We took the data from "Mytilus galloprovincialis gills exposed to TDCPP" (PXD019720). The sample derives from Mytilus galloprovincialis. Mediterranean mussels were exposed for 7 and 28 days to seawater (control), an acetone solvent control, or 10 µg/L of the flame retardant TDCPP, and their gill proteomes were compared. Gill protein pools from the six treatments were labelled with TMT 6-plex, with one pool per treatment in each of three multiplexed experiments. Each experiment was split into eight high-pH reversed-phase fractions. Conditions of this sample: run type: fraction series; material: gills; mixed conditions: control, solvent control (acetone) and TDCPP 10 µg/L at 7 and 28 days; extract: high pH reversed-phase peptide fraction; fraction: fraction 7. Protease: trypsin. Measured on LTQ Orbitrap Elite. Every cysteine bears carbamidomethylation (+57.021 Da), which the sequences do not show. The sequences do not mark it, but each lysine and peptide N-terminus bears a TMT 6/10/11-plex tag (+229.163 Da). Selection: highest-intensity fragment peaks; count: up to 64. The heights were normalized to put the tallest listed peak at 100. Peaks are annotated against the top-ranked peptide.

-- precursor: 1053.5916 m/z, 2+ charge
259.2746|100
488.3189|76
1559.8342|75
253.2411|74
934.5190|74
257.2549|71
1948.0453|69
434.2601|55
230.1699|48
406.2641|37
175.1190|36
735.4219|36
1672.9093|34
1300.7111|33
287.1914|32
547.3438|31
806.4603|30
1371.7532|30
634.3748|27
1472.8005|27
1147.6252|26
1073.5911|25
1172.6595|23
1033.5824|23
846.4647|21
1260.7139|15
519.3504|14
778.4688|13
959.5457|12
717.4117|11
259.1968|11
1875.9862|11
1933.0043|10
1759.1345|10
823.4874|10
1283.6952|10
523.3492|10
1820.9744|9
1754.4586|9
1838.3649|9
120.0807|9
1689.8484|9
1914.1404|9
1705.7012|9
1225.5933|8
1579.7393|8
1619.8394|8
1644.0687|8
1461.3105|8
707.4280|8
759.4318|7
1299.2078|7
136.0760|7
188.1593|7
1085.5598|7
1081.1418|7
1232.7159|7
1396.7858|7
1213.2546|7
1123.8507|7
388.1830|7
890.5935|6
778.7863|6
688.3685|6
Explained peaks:
120.0807	imm F
175.1190	y1
230.1699	whole tag
259.1968	a1
287.1914	b1
388.1830	int. STAQ
406.2641	a2
434.2601	b2
488.3189	y4
519.3504	a3
547.3438	b3
634.3748	b4
707.4280	a5
717.4117	b5-H2O
735.4219	b5
759.4318	y7
778.4688	a6
806.4603	b6
846.4647	y8
934.5190	b7
959.5457	y9
1033.5824	b8
1073.5911	y10
1147.6252	b9
1172.6595	y11
1232.7159	a10
1260.7139	b10
1283.6952	y12-NH3
1300.7111	y12
1371.7532	y13
1472.8005	y14
1559.8342	y15
1672.9093	y16
Potential peptides:
#1 GFLSTAQVNLSGVDLTVR [very high]
Elemental formula: C90[13C]4H157N24[15N]O29 | Precursor error: +0.1 ppm | Backbone bonds with an ion: 13 of 17 | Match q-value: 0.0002 | Organism: Mytilus galloprovincialis | Measured neutral mass: 2105.169 Da